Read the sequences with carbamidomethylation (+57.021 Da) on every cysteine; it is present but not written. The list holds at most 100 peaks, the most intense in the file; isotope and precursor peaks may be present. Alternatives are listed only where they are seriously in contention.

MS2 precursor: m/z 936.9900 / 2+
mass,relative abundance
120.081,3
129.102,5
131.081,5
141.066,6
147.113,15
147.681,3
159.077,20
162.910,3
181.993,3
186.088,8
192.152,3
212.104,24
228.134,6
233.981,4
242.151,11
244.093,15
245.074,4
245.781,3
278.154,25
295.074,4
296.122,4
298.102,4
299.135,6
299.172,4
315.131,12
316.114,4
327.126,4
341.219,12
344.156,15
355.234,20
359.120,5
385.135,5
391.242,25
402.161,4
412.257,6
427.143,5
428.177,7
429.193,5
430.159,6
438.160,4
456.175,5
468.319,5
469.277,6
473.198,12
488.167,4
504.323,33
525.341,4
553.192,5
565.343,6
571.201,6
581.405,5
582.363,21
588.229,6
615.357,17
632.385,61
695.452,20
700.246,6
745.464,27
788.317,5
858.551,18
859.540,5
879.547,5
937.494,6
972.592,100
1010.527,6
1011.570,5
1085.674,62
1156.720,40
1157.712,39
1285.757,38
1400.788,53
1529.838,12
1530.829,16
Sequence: ASANEDEAINLIQLLMK
P(correct): 99%
Modifications: none
Elemental formula: C80H137N21O28S
Calculated monoisotopic mass: 1871.9663 Da
Explained intensity: 81%
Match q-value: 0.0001
Protein: Copper homeostasis protein cutC homolog (LOC113499476, A0A7E5W528)
Neutral mass: 1871.965 Da
Order not shown by the fragments: A1-S2, A3-N4
Matched peaks:
972.592  y8
1085.674  y9
632.385  y5
1400.788  y12
1156.720  y10
1285.757  y11
504.323  y4
745.464  y6
391.242  y3
278.154  y2
212.104  b3-H2O
355.234  int LIQ
159.077  b2
858.551  y7
615.357  y5-NH3
1530.829  y13 iso1
244.093  int NE
344.156  b4
147.113  y1
315.131  int ANE
341.219  int INL
1529.838  y13
473.198  b5
242.151  int IQ
186.088  int AN
430.159  int ANED
571.201  b6-NH3
700.246  b7-NH3
469.277  int NLIQ
588.229  b6
141.066  b2-H2O
228.134  int IN
412.257  int AINL
468.319  int LIQL
129.102  y1-H2O
359.120  int NED
788.317  b8
456.175  b5-NH3
131.081  a2
299.172  int AIN
402.161  int SANE
316.114  int DEA
298.102  int DEA-H2O
488.167  int NEDE
327.126  b4-NH3

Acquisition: The study's record names Spodoptera frugiperda and Trichoplusia ni. Experimental condition: strain: High Five; material: cells; extract: tryptic peptides, high pH reversed-phase prefractionated; method: MaxQuant Andromeda peak list, HCD FTMS. Enzymatic digestion was performed using trypsin. Peaks come from MaxQuant's processed lists, in which most multiply charged fragments are given as 1+.